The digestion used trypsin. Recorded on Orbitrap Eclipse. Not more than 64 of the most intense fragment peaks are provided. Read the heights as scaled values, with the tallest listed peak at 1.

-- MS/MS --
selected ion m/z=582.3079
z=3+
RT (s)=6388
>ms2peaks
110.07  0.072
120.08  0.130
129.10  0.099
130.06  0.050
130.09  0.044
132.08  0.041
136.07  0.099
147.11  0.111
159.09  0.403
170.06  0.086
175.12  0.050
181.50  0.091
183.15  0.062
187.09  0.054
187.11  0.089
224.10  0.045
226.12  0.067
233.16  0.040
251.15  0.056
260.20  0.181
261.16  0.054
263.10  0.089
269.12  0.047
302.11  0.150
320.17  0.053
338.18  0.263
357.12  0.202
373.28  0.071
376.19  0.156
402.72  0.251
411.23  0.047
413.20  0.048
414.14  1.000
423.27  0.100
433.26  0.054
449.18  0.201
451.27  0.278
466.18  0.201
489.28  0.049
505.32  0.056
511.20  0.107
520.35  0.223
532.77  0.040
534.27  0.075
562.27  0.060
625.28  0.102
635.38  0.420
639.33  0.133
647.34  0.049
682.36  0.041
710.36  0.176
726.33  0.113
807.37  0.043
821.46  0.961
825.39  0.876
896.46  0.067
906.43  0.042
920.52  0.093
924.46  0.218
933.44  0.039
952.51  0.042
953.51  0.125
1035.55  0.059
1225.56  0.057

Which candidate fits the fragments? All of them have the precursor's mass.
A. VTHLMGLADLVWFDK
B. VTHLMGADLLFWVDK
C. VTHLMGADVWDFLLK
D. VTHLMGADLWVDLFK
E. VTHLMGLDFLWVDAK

C fits best. Number of matched b and y ions: 5 for A, 10 for B, 18 for C, 10 for D and 5 for E.

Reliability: high
Ions assigned: {"110.07": "Imm-H", "120.08": "Imm-F", "129.10": "y1-18", "130.09": "y1-17", "147.11": "y1", "159.09": "Imm-W", "233.16": "FL-28 internal", "251.15": "HL internal", "260.20": "y2", "261.16": "FL internal", "263.10": "DF internal", "302.11": "WD internal", "320.17": "b6^2", "338.18": "b3", "373.28": "y3", "376.19": "DFL internal", "402.72": "y6-17^2", "411.23": "y6^2", "413.20": "b8^2", "423.27": "a4", "449.18": "WDF internal", "451.27": "b4", "520.35": "y4", "562.27": "WDFL internal", "635.38": "y5", "639.33": "b6", "710.36": "b7", "821.46": "y6", "825.39": "b8", "896.46": "a9", "920.52": "y7", "924.46": "b9", "1035.55": "y8", "1225.56": "b11"}